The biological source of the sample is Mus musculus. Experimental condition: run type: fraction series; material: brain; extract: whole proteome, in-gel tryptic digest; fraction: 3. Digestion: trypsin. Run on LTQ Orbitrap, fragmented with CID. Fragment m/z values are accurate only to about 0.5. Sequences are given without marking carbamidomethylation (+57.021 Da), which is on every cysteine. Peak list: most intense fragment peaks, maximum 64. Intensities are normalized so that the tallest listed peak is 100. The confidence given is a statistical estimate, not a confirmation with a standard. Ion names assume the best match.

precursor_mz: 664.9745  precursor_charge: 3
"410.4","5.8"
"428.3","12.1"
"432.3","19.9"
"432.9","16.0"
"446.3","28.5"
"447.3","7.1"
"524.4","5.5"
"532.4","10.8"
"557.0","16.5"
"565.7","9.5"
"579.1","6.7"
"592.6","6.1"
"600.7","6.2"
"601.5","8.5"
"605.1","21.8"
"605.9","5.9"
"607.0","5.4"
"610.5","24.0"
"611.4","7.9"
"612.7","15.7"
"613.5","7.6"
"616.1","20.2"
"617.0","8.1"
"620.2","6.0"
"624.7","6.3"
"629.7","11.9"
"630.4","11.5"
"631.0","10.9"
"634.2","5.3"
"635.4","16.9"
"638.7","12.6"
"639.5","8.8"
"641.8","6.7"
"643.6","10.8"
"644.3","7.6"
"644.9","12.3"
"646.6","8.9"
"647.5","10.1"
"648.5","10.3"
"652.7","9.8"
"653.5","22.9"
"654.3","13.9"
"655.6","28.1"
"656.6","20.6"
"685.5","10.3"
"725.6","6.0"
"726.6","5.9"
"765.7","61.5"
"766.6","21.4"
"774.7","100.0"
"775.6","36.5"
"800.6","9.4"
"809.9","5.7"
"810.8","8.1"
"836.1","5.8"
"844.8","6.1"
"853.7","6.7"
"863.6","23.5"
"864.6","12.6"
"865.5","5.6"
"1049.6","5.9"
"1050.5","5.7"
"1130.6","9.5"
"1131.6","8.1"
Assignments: y4 (524.4), y5 +E (653.5), y7 +PL (863.6), y11^2 (610.5), y15^2 (774.7), y17^2 +SA (853.7), b5 (446.3), b7 +PS (630.4), b13 (1130.6), y5-H2O (635.4), y15-H2O^2 (765.7), b5-H2O (428.3), b13-H2O^2 (557.0), b5 iso1 (447.3), y7 iso1 (864.6), b13 iso1 (1131.6)
Peptide matches:
* ASESAPSGSPSATPLEFDSR 0.99
Molecular formula: C83H129N23O34 | Calculated mass: 1991.9072 Da | Share of listed intensity explained: 42% | Bond coverage: 7 of 19 | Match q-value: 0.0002 | Measured neutral mass: 1991.902 Da | Stretches of unproven order: A1-E3, S4-A5, P6-S7, G8-S9, P10-T13, P14-L15, F17-R20